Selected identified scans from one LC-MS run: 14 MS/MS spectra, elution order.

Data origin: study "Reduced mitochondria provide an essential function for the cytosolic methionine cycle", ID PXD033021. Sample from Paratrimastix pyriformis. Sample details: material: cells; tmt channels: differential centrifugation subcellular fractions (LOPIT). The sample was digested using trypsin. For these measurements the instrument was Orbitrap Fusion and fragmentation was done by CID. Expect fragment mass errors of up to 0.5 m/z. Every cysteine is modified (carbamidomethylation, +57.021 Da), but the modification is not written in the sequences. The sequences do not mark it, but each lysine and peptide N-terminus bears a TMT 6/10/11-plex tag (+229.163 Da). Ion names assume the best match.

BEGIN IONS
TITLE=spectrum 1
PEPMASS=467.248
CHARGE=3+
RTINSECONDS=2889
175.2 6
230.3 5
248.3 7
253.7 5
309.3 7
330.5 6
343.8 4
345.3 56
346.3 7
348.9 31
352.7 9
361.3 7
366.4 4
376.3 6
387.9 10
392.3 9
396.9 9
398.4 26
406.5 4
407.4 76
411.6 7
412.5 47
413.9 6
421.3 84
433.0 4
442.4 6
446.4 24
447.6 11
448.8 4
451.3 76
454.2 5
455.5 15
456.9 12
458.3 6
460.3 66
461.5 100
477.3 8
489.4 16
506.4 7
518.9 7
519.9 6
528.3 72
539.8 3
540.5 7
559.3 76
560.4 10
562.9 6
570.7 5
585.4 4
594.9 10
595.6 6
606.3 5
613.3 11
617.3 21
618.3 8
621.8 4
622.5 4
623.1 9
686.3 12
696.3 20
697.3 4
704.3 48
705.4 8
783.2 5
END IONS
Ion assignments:
- y1, 175.2
- y3, 345.3
- y6++, 348.9
- b1, 361.3
- y7++, 392.3
- b5-H2O++, 412.5
- b5++, 421.3
- y4, 460.3
- parent-H2O+++, 461.5
- b2, 489.4
- b7++, 528.3
- y5, 559.3
- y5 13C, 560.4
- b9++, 613.3
- b3, 617.3
- b3 13C, 618.3
- b4-H2O, 686.3
- y6, 696.3
- y6 13C, 697.3
- b4, 704.3
- b4 13C, 705.4
Best candidate: MQQSHVDIGR - firm
Calculated mass: 1398.7241 Da | Bond coverage: 8 of 9 | Protein match: N-alpha-acetyltransferase 25 (PAPYR_5013, A0ABQ8UIZ6) | Observed mass: 1398.722 Da

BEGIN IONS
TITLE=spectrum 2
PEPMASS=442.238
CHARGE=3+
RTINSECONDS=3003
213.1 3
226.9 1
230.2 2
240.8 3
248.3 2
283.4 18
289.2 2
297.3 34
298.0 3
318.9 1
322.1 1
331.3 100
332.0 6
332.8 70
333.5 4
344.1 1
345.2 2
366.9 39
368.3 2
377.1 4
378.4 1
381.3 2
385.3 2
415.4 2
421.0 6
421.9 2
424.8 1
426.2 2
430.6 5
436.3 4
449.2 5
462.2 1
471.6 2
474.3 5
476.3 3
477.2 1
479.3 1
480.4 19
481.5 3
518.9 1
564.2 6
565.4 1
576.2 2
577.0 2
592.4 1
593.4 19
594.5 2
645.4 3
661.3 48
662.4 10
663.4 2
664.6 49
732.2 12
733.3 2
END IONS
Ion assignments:
- b2++, 240.8
- b3++, 297.3
- y6++, 331.3
- b4++, 332.8
- y7++, 366.9
- y4, 449.2
- b2, 480.4
- b2 13C, 481.5
- y5, 564.2
- b3, 593.4
- b3 13C, 594.5
- y6, 661.3
- y6 13C, 662.4
- b4, 664.6
- y7, 732.2
- y7 13C, 733.3
Best candidate: HLLAPDCGGR - firm
Calculated mass: 1323.6920 Da | Bond coverage: 5 of 9 | Protein match: UPF0160 protein C27H6.8 (PAPYR_5828, A0ABQ8UJ46) | Observed mass: 1323.692 Da

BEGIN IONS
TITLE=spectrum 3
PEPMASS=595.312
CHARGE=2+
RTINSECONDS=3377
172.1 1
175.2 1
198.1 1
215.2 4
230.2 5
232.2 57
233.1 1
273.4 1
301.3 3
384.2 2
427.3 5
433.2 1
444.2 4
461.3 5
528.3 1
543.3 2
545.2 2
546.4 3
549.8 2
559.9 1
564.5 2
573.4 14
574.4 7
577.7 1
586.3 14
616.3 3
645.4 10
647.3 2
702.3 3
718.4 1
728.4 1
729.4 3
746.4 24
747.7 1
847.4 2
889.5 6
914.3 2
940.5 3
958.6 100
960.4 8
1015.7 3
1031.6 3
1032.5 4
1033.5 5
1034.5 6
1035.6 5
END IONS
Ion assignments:
- y1, 175.2
- y2-NH3, 215.2
- y2, 232.2
- b1, 301.3
- y4-NH3, 427.3
- y4, 444.2
- b2, 461.3
- y5, 545.2
- a3, 546.4
- b3, 574.4
- parent-H2O++, 586.3
- y6, 616.3
- b4, 645.4
- y7, 729.4
- b5, 746.4
- y8, 889.5
- b7-H2O, 940.5
- b7, 958.6
- b8, 1015.7
Best candidate: ACLATPDGR - firm
Calculated mass: 1188.6124 Da | Bond coverage: 7 of 8 | Protein match: 4-hydroxyphenylacetate decarboxylase-activating enzyme fusion protein (PAPYR_2001, A0ABQ8UUK9) | Observed mass: 1188.609 Da

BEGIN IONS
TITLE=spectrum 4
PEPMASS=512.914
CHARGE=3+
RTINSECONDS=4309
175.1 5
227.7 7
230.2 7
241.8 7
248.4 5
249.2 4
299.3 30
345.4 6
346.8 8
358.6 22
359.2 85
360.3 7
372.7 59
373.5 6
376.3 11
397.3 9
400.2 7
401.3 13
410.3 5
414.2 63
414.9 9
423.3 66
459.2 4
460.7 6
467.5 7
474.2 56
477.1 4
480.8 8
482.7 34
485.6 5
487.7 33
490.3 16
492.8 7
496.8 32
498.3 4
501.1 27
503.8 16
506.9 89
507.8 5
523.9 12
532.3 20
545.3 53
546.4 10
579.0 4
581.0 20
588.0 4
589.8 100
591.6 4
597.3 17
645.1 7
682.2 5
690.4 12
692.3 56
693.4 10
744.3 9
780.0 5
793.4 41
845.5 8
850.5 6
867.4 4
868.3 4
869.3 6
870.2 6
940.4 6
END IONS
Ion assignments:
- y1, 175.1
- b2++, 241.8
- b3++, 299.3
- y6++, 346.8
- y3, 359.2
- y3 13C, 360.3
- b4++, 372.7
- y7++, 397.3
- b5-H2O++, 414.2
- b5++, 423.3
- y4, 474.2
- b6-H2O++, 487.7
- b6++, 496.8
- parent-H2O+++, 506.9
- b7++, 532.3
- y5, 545.3
- y5 13C, 546.4
- b8-H2O++, 581.0
- b8++, 589.8
- b3, 597.3
- y6, 692.3
- y6 13C, 693.4
- b4, 744.3
- y7, 793.4
- b5, 845.5
- y8, 940.4
Best candidate: DHDFTFADPSR - firm
Calculated mass: 1535.7208 Da | Bond coverage: 8 of 10 | Protein match: ADPribosylglycohydrolase superfamily protein (PAPYR_3666, A0ABQ8UP89) | Observed mass: 1535.720 Da

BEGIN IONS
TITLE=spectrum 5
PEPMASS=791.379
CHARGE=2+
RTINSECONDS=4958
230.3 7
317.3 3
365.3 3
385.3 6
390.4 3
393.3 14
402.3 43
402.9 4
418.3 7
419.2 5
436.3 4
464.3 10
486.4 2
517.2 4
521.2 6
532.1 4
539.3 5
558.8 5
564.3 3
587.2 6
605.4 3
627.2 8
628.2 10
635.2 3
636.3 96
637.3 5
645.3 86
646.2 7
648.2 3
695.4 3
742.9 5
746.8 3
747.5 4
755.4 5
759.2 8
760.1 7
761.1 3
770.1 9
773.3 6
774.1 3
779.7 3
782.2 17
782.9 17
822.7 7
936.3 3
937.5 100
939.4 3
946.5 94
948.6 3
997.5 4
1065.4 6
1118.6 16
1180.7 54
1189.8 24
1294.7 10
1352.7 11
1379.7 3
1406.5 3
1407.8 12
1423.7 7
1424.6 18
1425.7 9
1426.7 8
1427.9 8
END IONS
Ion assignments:
- a1, 365.3
- y3-NH3, 385.3
- b1, 393.3
- y3, 402.3
- a2, 436.3
- b2, 464.3
- y4, 517.2
- b3, 521.2
- b4, 636.3
- b4 13C, 637.3
- y5, 645.3
- y5 13C, 646.2
- parent-H2O++, 782.2
- b5, 822.7
- b6, 937.5
- y7, 946.5
- b7, 1065.4
- y9, 1118.6
- b8, 1180.7
- y10, 1189.8
- b9, 1294.7
- a10, 1379.7
- b10, 1407.8
Best candidate: YAGDWDQDNIR - firm
Calculated mass: 1580.7422 Da | Bond coverage: 10 of 10 | Protein match: MORN repeat protein (PAPYR_3777, A0ABQ8ULJ1) | Observed mass: 1580.743 Da

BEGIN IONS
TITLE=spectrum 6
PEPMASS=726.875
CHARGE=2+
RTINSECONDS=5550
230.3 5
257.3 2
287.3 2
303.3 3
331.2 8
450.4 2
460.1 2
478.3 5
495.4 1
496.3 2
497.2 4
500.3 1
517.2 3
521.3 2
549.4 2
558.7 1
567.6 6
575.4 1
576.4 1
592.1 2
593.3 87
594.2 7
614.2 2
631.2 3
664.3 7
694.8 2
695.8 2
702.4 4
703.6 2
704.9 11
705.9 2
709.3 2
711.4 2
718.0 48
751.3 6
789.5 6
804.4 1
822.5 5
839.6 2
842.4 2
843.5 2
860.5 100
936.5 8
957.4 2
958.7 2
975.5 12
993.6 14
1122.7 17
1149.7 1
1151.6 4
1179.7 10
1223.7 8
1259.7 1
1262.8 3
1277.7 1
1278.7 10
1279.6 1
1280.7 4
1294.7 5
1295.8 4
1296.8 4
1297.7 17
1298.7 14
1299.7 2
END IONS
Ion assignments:
- a1, 303.3
- b1, 331.2
- b2, 478.3
- y4, 517.2
- b3, 593.3
- b3 13C, 594.2
- y5-NH3, 614.2
- b4, 664.3
- y6, 702.4
- parent-H2O++, 718.0
- b5, 751.3
- y7, 789.5
- b6, 822.5
- y8-H2O, 842.4
- y8-NH3, 843.5
- y8, 860.5
- b7, 936.5
- y9, 975.5
- b8, 993.6
- y10, 1122.7
- a9, 1151.6
- b9, 1179.7
- b10, 1278.7
- b10 13C, 1279.6
Best candidate: TFDASANGWVR - firm
Calculated mass: 1451.7360 Da | Bond coverage: 10 of 10 | Protein match: Narbonolide/10-deoxymethynolide synthase PikA1 (PAPYR_8948, A0ABQ8U9J5) | Observed mass: 1451.735 Da

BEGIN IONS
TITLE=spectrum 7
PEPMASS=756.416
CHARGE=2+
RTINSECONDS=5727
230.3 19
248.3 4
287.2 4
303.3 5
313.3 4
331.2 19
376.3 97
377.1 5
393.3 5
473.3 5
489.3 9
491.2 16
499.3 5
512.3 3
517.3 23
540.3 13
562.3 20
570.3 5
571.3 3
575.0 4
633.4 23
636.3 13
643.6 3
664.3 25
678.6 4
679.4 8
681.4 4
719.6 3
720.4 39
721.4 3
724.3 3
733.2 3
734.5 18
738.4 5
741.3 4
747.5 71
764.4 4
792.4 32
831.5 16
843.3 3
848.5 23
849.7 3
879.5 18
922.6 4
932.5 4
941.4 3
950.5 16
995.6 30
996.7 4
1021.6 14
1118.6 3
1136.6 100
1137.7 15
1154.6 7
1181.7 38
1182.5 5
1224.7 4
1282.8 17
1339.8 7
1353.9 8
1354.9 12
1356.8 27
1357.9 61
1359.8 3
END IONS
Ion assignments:
- a1, 303.3
- b1, 331.2
- y1, 376.3
- y1 13C, 377.1
- y2-H2O, 473.3
- a2, 489.3
- y2, 491.2
- b2-H2O, 499.3
- b2, 517.3
- y3, 562.3
- y4, 633.4
- a3, 636.3
- b3, 664.3
- y5, 720.4
- y5 13C, 721.4
- parent-H2O++, 747.5
- a4, 764.4
- b4, 792.4
- y6-NH3, 831.5
- y6, 848.5
- y6 13C, 849.7
- b5, 879.5
- a6, 922.6
- b6-H2O, 932.5
- b6, 950.5
- y7, 995.6
- y7 13C, 996.7
- b7, 1021.6
- b8-H2O, 1118.6
- b8, 1136.6
- b8 13C, 1137.7
- y8, 1181.7
- y8 13C, 1182.5
Best candidate: TWFQSAADK - firm
Calculated mass: 1510.8186 Da | Bond coverage: 8 of 8 | Protein match: DEAD-box ATP-dependent RNA helicase 28 (PAPYR_582, A0ABQ8UTZ3) | Observed mass: 1510.817 Da

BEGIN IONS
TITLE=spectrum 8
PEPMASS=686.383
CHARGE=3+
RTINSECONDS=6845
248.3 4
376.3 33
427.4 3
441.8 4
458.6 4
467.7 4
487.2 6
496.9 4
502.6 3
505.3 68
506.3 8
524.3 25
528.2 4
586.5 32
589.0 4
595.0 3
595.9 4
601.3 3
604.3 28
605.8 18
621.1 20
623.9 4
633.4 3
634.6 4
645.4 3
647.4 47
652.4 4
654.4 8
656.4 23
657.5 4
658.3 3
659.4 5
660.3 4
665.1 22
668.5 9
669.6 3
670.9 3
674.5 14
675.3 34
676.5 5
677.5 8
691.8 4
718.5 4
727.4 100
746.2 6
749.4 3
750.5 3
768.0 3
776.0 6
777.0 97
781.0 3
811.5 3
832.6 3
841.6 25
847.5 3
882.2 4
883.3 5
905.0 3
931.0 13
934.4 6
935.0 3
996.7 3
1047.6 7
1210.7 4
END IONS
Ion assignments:
- y1, 376.3
- b7++, 467.7
- y2-H2O, 487.2
- y2, 505.3
- y2 13C, 506.3
- b8++, 524.3
- y3, 604.3
- b9++, 605.8
- b10-H2O++, 647.4
- b10++, 656.4
- y4, 675.3
- y4 13C, 676.5
- b11++, 691.8
- b12++, 727.4
- b13++, 777.0
- b14++, 841.6
- y6, 847.5
- b7, 934.4
- b8, 1047.6
- b9, 1210.7
Best candidate: AFAEQSALYTAAVEK - firm
Calculated mass: 2056.1247 Da | Bond coverage: 8 of 14 | Protein match: VPS37 C-terminal domain-containing protein (PAPYR_3796, A0ABQ8ULK5) | Observed mass: 2056.127 Da

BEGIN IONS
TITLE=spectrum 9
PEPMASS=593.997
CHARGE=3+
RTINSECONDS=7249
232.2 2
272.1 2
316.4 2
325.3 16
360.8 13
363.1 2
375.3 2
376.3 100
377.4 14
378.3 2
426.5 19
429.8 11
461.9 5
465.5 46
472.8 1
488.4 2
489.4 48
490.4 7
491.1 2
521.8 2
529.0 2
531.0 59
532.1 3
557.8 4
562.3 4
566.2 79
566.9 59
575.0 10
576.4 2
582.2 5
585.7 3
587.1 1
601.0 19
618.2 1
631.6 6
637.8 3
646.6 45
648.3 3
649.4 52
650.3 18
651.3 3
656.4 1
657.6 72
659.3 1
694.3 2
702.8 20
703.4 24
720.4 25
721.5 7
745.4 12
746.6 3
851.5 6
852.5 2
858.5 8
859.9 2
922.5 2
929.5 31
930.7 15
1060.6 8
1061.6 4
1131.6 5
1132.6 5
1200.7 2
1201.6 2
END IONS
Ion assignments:
- y3++, 325.3
- y4++, 360.8
- y1, 376.3
- y1 13C, 377.4
- y5++, 426.5
- b6++, 429.8
- y6++, 461.9
- b7++, 465.5
- y2, 489.4
- y2 13C, 490.4
- b8++, 531.0
- b9++, 566.2
- b10++, 646.6
- y3, 649.4
- y3 13C, 650.3
- b11++, 702.8
- y4, 720.4
- y4 13C, 721.5
- b5, 745.4
- y5, 851.5
- y5 13C, 852.5
- b6, 858.5
- y6, 922.5
- b7, 929.5
- b7 13C, 930.7
- b8, 1060.6
- b8 13C, 1061.6
- b9, 1131.6
Best candidate: AIDTDLAMACLK - firm
Calculated mass: 1778.9676 Da | Bond coverage: 7 of 11 | Protein match: ATP-dependent RNA helicase TDRD9 (PAPYR_10848, A0ABQ8U524) | Observed mass: 1778.969 Da

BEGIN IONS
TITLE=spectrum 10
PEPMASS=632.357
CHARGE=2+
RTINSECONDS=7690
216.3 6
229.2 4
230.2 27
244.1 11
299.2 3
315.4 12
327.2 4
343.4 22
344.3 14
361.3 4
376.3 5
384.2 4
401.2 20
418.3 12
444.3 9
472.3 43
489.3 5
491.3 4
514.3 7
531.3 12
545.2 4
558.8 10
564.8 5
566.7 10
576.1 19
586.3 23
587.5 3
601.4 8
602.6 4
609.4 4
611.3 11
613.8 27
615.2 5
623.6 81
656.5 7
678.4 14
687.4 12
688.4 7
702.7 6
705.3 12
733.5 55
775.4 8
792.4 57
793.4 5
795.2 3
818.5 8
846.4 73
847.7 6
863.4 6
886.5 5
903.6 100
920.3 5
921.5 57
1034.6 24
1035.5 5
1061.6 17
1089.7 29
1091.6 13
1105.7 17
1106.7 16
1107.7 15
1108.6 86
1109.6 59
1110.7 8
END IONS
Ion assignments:
- a1, 315.4
- b1, 343.4
- y2, 361.3
- y3-NH3, 401.2
- y3, 418.3
- a2, 444.3
- b2, 472.3
- y4-NH3, 514.3
- y4, 531.3
- b3, 586.3
- parent-H2O++, 623.6
- y5, 678.4
- b4, 733.5
- y6-NH3, 775.4
- y6, 792.4
- y6 13C, 793.4
- b5, 846.4
- b6-NH3, 886.5
- b6, 903.6
- y7, 921.5
- b7, 1089.7
Best candidate: LENFLGWR - firm
Calculated mass: 1262.6974 Da | Bond coverage: 7 of 7 | Protein match: Sm protein B (PAPYR_8010, A0ABQ8UBN9) | Observed mass: 1262.699 Da

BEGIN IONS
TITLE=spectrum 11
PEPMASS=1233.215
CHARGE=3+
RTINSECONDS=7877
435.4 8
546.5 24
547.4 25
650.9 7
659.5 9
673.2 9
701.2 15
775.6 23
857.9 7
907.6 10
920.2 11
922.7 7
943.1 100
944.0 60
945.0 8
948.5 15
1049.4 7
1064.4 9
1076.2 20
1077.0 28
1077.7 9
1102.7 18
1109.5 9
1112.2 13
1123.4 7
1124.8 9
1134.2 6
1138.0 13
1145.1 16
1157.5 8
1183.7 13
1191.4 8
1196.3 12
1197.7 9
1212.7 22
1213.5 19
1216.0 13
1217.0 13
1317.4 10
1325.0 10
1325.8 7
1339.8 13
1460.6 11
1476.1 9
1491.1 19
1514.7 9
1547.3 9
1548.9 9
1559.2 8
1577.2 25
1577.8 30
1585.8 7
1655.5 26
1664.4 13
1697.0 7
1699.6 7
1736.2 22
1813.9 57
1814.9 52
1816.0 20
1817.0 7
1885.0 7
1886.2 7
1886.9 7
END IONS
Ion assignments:
- b8++, 546.5
- b3, 547.4
- b10++, 659.5
- y6, 673.2
- b12++, 775.6
- y15++, 907.6
- b15++, 943.1
- y8, 948.5
- y9, 1049.4
- y20++, 1191.4
- b19-H2O++, 1216.0
- b21++, 1325.0
- b27-H2O++, 1655.5
- b27++, 1664.4
- y15, 1813.9
- y15 13C, 1814.9
- b15, 1885.0
- b15 13C, 1886.2
Best candidate: AMDGDRTDLITMYGDPCCFSLTCDTNSVPR - good
Calculated mass: 3696.6190 Da | Bond coverage: 9 of 29 | Protein match: Nuclear RNA export factor (PAPYR_4148, A0ABQ8UQD8) | Observed mass: 3696.623 Da

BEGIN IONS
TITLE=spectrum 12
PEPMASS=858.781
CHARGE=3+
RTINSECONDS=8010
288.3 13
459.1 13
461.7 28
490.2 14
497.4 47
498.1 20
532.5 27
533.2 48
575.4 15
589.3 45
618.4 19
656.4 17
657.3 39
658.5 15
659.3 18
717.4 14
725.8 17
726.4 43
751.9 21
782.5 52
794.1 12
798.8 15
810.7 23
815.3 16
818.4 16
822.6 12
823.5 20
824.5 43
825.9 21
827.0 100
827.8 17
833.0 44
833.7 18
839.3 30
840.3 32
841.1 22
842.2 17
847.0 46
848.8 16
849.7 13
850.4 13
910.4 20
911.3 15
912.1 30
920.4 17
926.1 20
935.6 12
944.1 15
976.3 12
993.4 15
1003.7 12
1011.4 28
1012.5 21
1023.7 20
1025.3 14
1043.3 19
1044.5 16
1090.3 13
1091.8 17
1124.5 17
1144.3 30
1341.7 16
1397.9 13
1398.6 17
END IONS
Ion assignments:
- y2, 288.3
- b6++, 461.7
- y4, 490.2
- b7++, 497.4
- b8++, 533.2
- b9++, 589.3
- b4, 656.4
- b11-H2O++, 659.3
- b12++, 726.4
- b13++, 782.5
- y16++, 827.0
- b14++, 833.0
- y7, 839.3
- y8, 910.4
- b16++, 912.1
- b7 or y9-H2O, 993.4
- y9, 1011.4
- y9 13C, 1012.5
- b18++, 1043.3
- y10, 1124.5
- b20++, 1144.3
Best candidate: EALLHEAALGTDLTASFDSDLR - firm
Calculated mass: 2573.3176 Da | Bond coverage: 12 of 21 | Protein match: Peptidase M16C associated domain-containing protein (PAPYR_8697, A0ABQ8UEQ7) | Observed mass: 2573.321 Da

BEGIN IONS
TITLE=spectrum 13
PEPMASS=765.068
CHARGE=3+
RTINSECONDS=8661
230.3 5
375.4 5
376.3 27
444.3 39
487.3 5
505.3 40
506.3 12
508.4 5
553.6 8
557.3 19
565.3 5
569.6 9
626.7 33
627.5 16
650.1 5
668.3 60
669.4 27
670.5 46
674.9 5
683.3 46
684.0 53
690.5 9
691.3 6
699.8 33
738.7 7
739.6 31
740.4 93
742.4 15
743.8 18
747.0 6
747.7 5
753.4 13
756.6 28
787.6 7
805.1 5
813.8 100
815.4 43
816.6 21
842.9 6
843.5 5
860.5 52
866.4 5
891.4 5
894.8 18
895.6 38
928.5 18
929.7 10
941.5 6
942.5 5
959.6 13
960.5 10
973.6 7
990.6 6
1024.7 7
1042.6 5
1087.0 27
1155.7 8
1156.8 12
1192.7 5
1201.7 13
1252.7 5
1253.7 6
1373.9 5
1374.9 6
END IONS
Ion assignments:
- y1, 376.3
- y2, 505.3
- y2 13C, 506.3
- b3-H2O, 557.3
- b9++, 626.7
- y3, 668.3
- y3 13C, 669.4
- b10++, 683.3
- b11++, 739.6
- b12++, 813.8
- y4, 815.4
- y4 13C, 816.6
- b6, 891.4
- b13++, 894.8
- y5, 928.5
- y5 13C, 929.7
- b14++, 959.6
- b7, 990.6
- b9, 1252.7
Best candidate: LMTDSNVDM(ox)ILFYEK - firm
Calculated mass: 2292.1787 Da | Bond coverage: 8 of 14 | Protein match: Synaptobrevin (PAPYR_9083, A0ABQ8U978) | Observed mass: 2292.182 Da

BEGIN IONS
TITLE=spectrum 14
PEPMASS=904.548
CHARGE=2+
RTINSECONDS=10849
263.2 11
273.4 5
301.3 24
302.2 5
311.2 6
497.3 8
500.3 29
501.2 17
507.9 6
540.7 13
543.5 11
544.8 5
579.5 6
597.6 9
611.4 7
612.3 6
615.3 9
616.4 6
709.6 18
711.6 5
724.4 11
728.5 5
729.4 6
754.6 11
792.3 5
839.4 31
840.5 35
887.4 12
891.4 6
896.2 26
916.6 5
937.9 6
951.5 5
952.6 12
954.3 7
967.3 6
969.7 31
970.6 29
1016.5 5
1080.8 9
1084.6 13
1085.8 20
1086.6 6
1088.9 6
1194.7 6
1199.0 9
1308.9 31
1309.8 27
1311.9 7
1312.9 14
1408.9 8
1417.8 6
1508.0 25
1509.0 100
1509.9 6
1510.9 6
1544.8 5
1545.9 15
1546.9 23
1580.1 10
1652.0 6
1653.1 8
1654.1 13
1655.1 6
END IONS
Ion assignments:
- a1, 273.4
- b1, 301.3
- b3, 497.3
- y4, 500.3
- y5-H2O, 597.6
- b4, 611.4
- y5, 615.3
- y6-NH3, 711.6
- b5, 724.4
- y6, 728.5
- y13++, 754.6
- b6, 839.4
- y8-NH3, 952.6
- y8, 969.7
- b8, 1080.8
- y9, 1084.6
- b10, 1308.9
- b10 13C, 1309.8
- y11, 1311.9
- y13, 1508.0
Best candidate: APVNIDQLIDVILR - firm
Calculated mass: 1807.0770 Da | Bond coverage: 8 of 13 | Protein match: Acetyl-CoA synthetase (PAPYR_1269, A0ABQ8UX06) | Observed mass: 1807.081 Da